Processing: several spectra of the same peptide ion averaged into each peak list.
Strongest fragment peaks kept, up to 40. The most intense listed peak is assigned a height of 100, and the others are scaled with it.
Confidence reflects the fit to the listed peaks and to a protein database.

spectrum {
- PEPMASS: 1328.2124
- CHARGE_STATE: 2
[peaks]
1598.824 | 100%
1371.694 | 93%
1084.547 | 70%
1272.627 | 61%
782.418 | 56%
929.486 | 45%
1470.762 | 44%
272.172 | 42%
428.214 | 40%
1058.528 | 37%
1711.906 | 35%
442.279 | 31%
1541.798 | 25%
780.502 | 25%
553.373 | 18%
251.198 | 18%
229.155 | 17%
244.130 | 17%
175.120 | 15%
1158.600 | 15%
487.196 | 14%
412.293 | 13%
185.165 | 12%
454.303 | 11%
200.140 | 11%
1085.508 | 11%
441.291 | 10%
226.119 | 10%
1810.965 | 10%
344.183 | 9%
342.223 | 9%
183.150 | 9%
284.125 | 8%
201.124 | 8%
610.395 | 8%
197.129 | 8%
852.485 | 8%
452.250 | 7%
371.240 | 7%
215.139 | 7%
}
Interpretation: M(+15.99)ATGKIVQVIGAVVDVEFPQDAVPR (near certain, 99%)
Modified residues: oxidation on M1; Formula: C118H195N31O36S; Calculated mass: 2654.4102 Da; Share of listed intensity explained: 62%; Protein's organism: Escherichia coli; Order not fixed by the main ion series: M1-Q8, D15-V16, P19-D21
Peaks accounted for:
ion	m/z
y(1)	175.120
internal VP	197.129
internal PQ	226.119
y(2)	272.172
y(3)	371.240
y(4)	442.279
y(7)	782.418
y(8)	929.486
y(9)	1058.528
y(11)	1272.627
y(12)	1371.694
y(13)	1470.762
y(14)	1541.798
y(15)	1598.824
y(16)	1711.906
y(17)	1810.965

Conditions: The sample originates from Escherichia coli. These are HCD spectra.